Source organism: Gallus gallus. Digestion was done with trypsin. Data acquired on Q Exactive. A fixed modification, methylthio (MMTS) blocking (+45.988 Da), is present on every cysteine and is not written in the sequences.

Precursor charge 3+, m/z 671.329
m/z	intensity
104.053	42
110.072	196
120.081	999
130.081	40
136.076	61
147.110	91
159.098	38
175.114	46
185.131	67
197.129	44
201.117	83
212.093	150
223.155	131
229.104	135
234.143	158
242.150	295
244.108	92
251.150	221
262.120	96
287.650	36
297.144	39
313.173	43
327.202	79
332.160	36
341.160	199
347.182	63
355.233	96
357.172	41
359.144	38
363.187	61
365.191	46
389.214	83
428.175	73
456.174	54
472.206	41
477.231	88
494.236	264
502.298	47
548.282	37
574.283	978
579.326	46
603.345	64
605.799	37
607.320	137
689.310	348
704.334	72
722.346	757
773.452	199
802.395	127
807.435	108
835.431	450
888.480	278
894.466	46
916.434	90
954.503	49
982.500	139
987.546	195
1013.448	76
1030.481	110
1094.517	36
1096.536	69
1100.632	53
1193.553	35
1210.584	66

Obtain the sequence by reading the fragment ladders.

The uncharged mass of the precursor at m/z 671.329 (3+) is 2010.965 Da.

y ions in order from the C-terminus, measured from water plus a proton (19.018):
y1 147.110: +128.092 = K
y2 234.143: +87.033 = S
y3 363.187: +129.044 = E
y4 477.231: +114.044 = N
y5 574.283: +97.052 = P
y6 689.310: +115.027 = D
y7 802.395: +113.085 = L/I
y8 916.434: +114.039 = N
y9 1030.481: +114.047 = N
What remains between the final y ion and the whole peptide (MH+)? 981.49 = a gap that this step does not resolve

b series | from N-terminus | start H+ (1.007):
b2 251.150: +250.143 = a gap consistent with H + L/I
b3 365.191: +114.041 = N
b4 494.236: +129.045 = E
b5 607.320: +113.084 = L/I
b6 722.346: +115.026 = D
b7 835.431: +113.085 = L/I
b8 982.500: +147.069 = F
b9 1096.536: +114.036 = N
b10 1210.584: +114.048 = N

These singly charged ions give only part of the sequence: <250.143>NELDLFNNLDPNESK. Any L could be I.

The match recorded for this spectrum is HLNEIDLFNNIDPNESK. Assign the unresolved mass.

250.143 Da is HL, whose residues add up to 250.143.
Total: 2010.965 Da calculated, 2010.965 Da from the precursor.

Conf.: almost certain
Peak annotations: 120.081 imm(F) | 574.283 y5 | 722.346 b6 | 835.431 b7 | 689.310 y6 | 494.236 b4 | 251.150 b2 | 110.072 imm(H) | 234.143 y2 | 982.500 b8 | 607.320 b5 | 223.155 a2 | 802.395 y7 | 1030.481 y9 | 807.435 a7 | 262.120 internal FN | 147.110 y1 | 916.434 y8 | 477.231 y4 | 1013.448 y9-NH3 | 428.175 internal PNES | 704.334 b6-H2O | 1096.536 b9 | 1210.584 b10 | 347.182 b3-H2O | 363.187 y3 | 456.174 internal DPNE | 954.503 a8 | 365.191 b3 | 579.326 a5 | 472.206 internal NEID | 605.799 b10 2+ | 1193.553 b10-NH3